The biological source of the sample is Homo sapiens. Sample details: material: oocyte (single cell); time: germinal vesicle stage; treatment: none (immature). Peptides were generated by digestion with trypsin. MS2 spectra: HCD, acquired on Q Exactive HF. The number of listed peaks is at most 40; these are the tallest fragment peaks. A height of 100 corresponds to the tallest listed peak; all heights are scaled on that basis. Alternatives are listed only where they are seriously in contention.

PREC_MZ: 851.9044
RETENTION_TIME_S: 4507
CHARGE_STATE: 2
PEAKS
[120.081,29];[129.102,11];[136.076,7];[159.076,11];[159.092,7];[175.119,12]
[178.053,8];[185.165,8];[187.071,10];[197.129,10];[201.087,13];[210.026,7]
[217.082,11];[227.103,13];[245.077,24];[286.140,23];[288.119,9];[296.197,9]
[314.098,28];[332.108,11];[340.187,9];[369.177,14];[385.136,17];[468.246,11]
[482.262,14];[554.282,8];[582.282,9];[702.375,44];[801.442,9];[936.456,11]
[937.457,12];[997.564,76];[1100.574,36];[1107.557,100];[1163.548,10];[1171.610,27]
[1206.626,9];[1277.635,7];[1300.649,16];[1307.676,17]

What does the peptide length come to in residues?
It has 15 residues.

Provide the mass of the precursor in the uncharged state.
First m/z − 1.00728, then × 2: 1701.794 Da.

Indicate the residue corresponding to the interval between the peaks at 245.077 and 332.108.
With a residue mass of 87.032, serine (S) matches the gap of 87.031.

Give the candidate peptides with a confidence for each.
DESAEACPVVPLWMR
Match probability: 99%

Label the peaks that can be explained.
159.08 is int. SA; 159.09 is imm W; 175.12 is y1+; 197.13 is int. PV; 201.09 is int. AE; 217.08 is a2+; 245.08 is b2+; 288.12 is int. ESA; 296.20 is int. PVV; 314.10 is b3-H2O+; 332.11 is b3+; 385.14 is b4-H2O+; 702.38 is y5+; 801.44 is y6+; 997.56 is y8+; 1100.57 is y9+; 1171.61 is y10+; 1300.65 is y11+

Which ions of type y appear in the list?
y1, y5, y6, y8, y9, y10 and y11.

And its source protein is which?
NACHT, LRR and PYD domains-containing protein 5 (NLRP5, P59047), residues 747 to 761.

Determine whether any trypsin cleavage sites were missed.
Zero missed sites.

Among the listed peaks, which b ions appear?
b2 and b3.